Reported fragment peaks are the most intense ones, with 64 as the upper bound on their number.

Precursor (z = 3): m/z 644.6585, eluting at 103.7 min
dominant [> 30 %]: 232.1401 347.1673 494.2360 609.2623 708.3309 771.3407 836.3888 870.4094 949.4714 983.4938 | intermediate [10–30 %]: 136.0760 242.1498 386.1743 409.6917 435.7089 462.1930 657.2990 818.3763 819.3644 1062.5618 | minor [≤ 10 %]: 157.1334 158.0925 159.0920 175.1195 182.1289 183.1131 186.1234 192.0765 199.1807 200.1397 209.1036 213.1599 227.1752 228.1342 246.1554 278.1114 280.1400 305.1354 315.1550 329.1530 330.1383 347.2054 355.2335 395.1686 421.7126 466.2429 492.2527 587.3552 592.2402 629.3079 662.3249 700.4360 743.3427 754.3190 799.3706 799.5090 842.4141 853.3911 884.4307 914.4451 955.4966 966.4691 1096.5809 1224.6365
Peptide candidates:
1) AHADVYNVLLQVFDDGR - confident, 99%
Chemical formula: C86H130N24O27; Monoisotopic mass: 1930.9537 Da; Error: -0.0 ppm; Share of listed intensity explained: 95%; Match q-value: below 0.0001; From protein: ATPase AAA-2 domain protein (Pden_4012, A1B984); Protein's organism: Paracoccus denitrificans
Peak identities:
y1	175.1195
y2	232.1401
y3	347.1673
y4	462.1930
y5	609.2623
y5++	305.1354
y6	708.3309
y7	836.3888
y8	949.4714
y9	1062.5618
b2	209.1036
b3	280.1400
b4	395.1686
b5	494.2360
b6	657.2990
b6++	329.1530
b7	771.3407
b7++	386.1743
b8	870.4094
b8++	435.7089
b9	983.4938
b9++	492.2527
b10	1096.5809
b11	1224.6365
y1-NH3	158.0925
y3-NH3	330.1383
y5-NH3	592.2402
y7-H2O	818.3763
y7-NH3	819.3644
y7-H2O++	409.6917
b7-NH3	754.3190
b8-NH3	853.3911
b9-NH3	966.4691
a5	466.2429
a6	629.3079
a7	743.3427
a8	842.4141
a9	955.4966
internal LL-CO	199.1807
internal QV-CO	200.1397
internal VL	213.1599
internal LL	227.1752
internal QV	228.1342
internal LQ	242.1498
internal YN	278.1114
internal LLQ	355.2335
imm. Y	136.0760

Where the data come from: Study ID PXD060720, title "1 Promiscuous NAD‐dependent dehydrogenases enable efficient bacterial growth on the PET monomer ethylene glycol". The material is from Paracoccus denitrificans SD1. enzyme=trypsin. Spectra from Orbitrap Exploris 480, fragmentation method HCD.